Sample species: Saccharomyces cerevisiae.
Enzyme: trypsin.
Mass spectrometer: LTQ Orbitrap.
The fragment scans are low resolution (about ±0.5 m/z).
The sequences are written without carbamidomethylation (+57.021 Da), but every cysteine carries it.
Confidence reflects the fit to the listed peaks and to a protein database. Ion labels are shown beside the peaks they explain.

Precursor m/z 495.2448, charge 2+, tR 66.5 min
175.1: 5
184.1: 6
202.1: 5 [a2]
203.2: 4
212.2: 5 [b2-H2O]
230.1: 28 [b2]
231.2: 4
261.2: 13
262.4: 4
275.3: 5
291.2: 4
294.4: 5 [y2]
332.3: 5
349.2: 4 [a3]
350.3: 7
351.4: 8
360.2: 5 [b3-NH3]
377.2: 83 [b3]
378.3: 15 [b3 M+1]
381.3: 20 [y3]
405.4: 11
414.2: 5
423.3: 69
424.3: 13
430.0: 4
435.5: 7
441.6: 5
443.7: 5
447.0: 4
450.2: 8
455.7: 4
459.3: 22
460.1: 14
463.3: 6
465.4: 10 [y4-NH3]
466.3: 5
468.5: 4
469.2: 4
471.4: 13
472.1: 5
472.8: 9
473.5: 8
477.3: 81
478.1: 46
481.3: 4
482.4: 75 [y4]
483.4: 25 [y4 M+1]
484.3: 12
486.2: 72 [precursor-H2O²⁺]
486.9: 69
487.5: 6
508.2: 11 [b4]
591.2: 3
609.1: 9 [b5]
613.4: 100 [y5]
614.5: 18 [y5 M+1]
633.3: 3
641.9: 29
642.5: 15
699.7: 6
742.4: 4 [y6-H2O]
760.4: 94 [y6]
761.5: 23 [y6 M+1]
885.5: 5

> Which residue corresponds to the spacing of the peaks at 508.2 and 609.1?
With a residue mass of 101.0, threonine (T) matches the gap of 100.9.

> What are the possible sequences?
- NDFMTSLR(+6.02) (confident)

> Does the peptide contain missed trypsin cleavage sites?
No.

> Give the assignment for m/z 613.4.
m/z 613.4 is labelled y5, which refers to the last 5 residues (MTSLR), charge 1+.

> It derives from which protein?
NAD-dependent malic enzyme, mitochondrial (MAE1, P36013), residues 157 to 164.

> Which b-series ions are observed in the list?
b2, b3, b4 and b5.